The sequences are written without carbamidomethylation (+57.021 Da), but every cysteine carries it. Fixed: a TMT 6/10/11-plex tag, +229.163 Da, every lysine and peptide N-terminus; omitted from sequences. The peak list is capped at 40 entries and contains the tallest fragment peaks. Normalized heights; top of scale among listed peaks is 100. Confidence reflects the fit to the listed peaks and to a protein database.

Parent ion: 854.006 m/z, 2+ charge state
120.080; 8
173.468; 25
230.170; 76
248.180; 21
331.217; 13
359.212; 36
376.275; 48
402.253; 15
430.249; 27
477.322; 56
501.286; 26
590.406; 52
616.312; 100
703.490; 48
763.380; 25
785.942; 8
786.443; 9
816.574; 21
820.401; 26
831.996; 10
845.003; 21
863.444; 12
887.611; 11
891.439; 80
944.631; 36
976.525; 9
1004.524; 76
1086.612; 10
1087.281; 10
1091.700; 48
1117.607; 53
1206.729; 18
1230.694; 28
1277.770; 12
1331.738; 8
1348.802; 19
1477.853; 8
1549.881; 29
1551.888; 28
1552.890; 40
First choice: EAADFGAIIITK
Confidence: 0.99
Molecular formula: C73[13C]8H133N15[15N]2O22
Calculated monoisotopic mass: 1706.0020 Da
Explained intensity: 83%
Cleavages seen: 11 of 11
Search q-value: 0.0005
From protein: Signal recognition particle 54 kDa protein (CTHT_0050420, G0SD15)
Residues whose order the peaks leave open: none
Peak assignments: 376.28 (y1), 477.32 (y2), 590.41 (y3), 703.49 (y4), 816.57 (y5), 887.61 (y6), 944.63 (y7), 1091.70 (y8), 1206.73 (y9), 1277.77 (y10), 1348.80 (y11), 359.21 (b1), 430.25 (b2), 501.29 (b3), 616.31 (b4), 763.38 (b5), 820.40 (b6), 891.44 (b7), 1004.52 (b8), 1117.61 (b9), 1230.69 (b10), 1331.74 (b11), 331.22 (a1), 402.25 (a2), 863.44 (a7), 976.53 (a8), 845.00 (prec-H2O²⁺), 120.08 (imm(F)), 230.17 (intact tag)

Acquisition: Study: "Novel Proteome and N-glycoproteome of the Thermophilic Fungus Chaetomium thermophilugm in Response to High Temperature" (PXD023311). The material is from Thermochaetoides thermophila. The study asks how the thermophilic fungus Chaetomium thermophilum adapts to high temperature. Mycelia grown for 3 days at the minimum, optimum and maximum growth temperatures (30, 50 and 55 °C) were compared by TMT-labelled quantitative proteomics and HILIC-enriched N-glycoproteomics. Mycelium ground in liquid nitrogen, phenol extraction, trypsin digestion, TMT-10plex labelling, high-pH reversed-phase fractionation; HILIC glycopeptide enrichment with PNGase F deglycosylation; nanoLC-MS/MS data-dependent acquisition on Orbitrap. The sample: strain: CGMCC 3.17990; material: mycelium; medium: CCM medium; time: 3 days growth; temperature: 30, 50 and 55 °C mixed in one TMT set; fraction: 5. Digestion protease: trypsin. The instrument was Q Exactive Plus, and the fragmentation method was HCD.